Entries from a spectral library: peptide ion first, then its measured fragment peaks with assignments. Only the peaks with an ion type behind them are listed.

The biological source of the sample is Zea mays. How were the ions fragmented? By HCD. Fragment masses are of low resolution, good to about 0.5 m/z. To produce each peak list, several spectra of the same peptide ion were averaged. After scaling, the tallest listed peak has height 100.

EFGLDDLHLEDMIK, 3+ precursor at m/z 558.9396
130.2; I=21 [y1-NH3]
147.1; I=41 [y1]
249.1; I=42 [a2]
259.1; I=38 [b2-H2O]
391.3; I=19 [y3]
443.4; I=51 [y7^2+]
489.3; I=7 [y4-NH3]
499.9; I=35 [y8^2+]
506.4; I=11 [y4]
615.0; I=100 [y10^2+]
635.4; I=26 [y5]
671.5; I=16 [y11^2+]
700.0; I=64 [y12^2+]
748.5; I=53 [y6]
749.5; I=13 [y6 isotope]
764.5; I=9 [y13-H2O^2+]
885.5; I=45 [y7]
886.5; I=10 [y7 isotope]
998.7; I=7 [y8]
1228.6; I=7 [y10]
Chance of being right: 0.99

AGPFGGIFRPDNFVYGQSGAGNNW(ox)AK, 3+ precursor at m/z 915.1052
129.3; I=84 [b2 or y1-H2O]
136.0; I=100 [imm Y]
147.1; I=40 [y1]
226.1; I=41 [b3]
688.8; I=48 [b13^2+]
705.4; I=56 [y6]
706.5; I=33 [y6 isotope]
776.5; I=34 [y7]
833.6; I=66 [y8]
834.6; I=43 [y8 isotope]
903.6; I=56 [b9]
904.5; I=35 [b9 isotope]
920.5; I=81 [y9]
921.5; I=60 [y9 isotope]
984.6; I=36 [b19^2+]
1072.8; I=50 [y19^2+]
1105.5; I=70 [y11]
1106.6; I=42 [y11 isotope]
1268.7; I=80 [y12]
1269.7; I=52 [y12 isotope]
1376.8; I=38 [b13]
1475.9; I=38 [b14]
Chance of being right: 0.99